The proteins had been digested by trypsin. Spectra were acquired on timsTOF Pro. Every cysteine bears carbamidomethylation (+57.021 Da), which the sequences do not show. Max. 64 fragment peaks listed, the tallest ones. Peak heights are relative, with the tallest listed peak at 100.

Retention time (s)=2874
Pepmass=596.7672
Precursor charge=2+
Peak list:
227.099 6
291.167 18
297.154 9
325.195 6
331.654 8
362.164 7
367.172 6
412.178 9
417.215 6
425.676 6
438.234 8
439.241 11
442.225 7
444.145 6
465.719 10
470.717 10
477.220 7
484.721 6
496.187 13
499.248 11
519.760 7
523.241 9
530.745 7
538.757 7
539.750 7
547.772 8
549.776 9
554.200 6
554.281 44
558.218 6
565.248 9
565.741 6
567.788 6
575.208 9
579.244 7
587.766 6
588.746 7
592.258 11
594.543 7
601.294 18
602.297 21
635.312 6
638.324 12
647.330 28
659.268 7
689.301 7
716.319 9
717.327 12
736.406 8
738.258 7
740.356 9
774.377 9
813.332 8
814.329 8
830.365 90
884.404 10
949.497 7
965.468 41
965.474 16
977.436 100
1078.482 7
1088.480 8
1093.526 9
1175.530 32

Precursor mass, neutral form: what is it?
1191.520 Da, the result of (m/z minus 1.00728) times 2.

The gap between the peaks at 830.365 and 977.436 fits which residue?
The difference is 147.071, which corresponds to phenylalanine (F), residue mass 147.068.

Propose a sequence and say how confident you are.
NTFNDYFGSK (99%)

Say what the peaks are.
  291.167 y3
  438.234 y4
  530.745 y9-H2O++
  539.750 y9++
  575.208 b5-NH3
  587.766 parent-H2O++
  601.294 y5
  716.319 y6
  813.332 y7-NH3
  830.365 y7
  977.436 y8
  1078.482 y9

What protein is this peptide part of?
Chromosome partitioning protein, ParB family (SAMN05444388_103186, A0A1M7DPR8), residues 261 to 270.

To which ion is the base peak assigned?
m/z 977.436 = y8; the last 8 residues (FNDYFGSK), charge 1+.